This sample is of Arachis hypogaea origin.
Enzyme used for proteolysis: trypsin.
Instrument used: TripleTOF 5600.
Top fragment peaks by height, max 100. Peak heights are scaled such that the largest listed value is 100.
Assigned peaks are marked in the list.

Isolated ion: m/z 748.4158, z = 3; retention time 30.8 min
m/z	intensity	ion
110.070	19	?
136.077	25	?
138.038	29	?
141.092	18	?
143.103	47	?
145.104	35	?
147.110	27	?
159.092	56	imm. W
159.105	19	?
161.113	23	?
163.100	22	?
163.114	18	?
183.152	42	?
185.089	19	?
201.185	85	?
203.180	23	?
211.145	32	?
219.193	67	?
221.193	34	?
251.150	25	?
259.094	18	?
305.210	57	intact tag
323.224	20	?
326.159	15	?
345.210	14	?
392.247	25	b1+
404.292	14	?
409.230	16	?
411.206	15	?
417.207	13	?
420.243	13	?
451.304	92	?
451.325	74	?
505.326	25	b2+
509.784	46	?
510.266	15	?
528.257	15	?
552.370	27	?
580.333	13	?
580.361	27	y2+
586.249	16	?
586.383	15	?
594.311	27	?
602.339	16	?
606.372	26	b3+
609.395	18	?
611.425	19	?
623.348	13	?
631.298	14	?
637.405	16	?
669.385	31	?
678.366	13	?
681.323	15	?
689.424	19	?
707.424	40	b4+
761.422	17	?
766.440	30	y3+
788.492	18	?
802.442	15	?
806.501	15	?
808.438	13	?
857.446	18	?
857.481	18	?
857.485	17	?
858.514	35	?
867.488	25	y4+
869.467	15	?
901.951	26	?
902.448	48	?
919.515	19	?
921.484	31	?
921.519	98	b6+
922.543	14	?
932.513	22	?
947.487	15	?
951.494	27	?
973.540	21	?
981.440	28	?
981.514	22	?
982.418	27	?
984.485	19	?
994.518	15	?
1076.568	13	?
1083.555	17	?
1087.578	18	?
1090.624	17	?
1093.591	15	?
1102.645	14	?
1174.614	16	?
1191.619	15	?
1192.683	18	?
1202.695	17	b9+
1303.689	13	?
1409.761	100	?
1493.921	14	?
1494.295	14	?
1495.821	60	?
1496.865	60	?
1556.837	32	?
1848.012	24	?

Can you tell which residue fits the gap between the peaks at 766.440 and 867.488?
The gap comes to 101.048. The residue that fits is threonine (T), residue mass 101.048.

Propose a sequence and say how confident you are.
#1 (+304.21)-SITTVDPLASSTWEK(+304.21) [99%]